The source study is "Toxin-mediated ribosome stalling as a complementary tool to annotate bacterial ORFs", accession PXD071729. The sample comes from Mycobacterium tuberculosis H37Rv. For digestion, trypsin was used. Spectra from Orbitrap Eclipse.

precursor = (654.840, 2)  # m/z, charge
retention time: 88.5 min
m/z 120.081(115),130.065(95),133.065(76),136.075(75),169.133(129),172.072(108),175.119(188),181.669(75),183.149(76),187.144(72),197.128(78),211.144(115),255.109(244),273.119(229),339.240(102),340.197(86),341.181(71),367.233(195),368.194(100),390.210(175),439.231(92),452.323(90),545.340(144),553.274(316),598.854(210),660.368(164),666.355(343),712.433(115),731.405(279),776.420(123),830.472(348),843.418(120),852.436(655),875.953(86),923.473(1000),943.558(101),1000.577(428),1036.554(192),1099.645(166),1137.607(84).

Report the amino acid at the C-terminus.
Arginine, R.

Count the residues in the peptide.
Length: 11 residues.

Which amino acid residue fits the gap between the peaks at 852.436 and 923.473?
A gap of 71.037 fits alanine (A), residue mass 71.037.

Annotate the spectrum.
y1 +R	175.119
y3 +SQ	390.210
y4 +Y	553.274
y5 +L	666.355
y6 +W	852.436
y7 +A	923.473
y8 +I	1036.554
y9 +T	1137.607
b2 +GN	172.072
b3 +T	273.119
b3-H2O	255.109
b4-H2O	368.194
b5-H2O	439.231
imm Y	136.075

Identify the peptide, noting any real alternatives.
GNTIAWLYSQR 99%

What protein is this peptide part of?
Murein polymerase (ponA2, A0A5R1Z6W3), residues 70 to 80.

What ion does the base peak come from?
That's y7 at m/z 923.473, in other words the last 7 residues (AWLYSQR), charge 1+.